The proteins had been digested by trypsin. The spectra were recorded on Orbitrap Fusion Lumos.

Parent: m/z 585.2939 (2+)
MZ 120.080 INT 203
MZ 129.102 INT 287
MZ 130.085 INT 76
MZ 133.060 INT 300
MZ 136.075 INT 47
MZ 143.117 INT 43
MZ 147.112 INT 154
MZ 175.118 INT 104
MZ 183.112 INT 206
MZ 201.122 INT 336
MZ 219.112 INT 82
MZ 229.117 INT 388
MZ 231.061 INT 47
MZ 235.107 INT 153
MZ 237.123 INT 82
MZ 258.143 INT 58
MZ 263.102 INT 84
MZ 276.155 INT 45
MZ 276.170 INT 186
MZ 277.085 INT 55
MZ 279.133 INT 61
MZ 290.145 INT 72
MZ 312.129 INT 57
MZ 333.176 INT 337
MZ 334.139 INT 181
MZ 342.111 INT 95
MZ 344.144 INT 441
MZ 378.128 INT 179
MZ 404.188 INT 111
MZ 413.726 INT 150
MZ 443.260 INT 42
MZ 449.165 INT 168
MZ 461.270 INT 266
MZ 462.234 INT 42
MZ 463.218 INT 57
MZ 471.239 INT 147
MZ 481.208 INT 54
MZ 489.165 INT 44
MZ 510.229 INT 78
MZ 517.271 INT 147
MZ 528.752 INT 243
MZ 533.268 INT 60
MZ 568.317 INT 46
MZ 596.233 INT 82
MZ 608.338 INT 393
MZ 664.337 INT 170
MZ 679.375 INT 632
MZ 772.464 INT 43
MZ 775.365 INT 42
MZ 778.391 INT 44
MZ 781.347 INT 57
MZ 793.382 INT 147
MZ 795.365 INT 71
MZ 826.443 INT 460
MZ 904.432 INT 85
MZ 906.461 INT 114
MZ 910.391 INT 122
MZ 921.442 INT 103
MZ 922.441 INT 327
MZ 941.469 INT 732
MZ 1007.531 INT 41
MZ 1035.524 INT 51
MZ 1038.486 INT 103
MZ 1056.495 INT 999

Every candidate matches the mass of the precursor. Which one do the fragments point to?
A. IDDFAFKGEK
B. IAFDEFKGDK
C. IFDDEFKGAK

A, IDDFAFKGEK. The matched b and y ions number 14 for A, 3 for B and 4 for C.

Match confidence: confident, 99%
Ions assigned: y1 (147.112), y2 (276.155), y3 (333.176), y4 (461.270), y5 (608.338), y6 (679.375), y7 (826.443), y7^2 (413.726), y8 (941.469), y8^2 (471.239), y9 (1056.495), y9^2 (528.752), b2 (229.117), b3 (344.144), y1-H2O (129.102), y1-NH3 (130.085), y2-H2O (258.143), y4-H2O (443.260), y8-H2O^2 (462.234), y9-H2O (1038.486), a2 (201.122), int(FA) (219.112), int(DD) (231.061), int(DF-CO) (235.107), int(DF) (263.102), int(FK) (276.170), int(DFA) (334.139), int(DDF) (378.128), int(DDFA) (449.165), int(DFAF) (481.208), imm. F (120.080)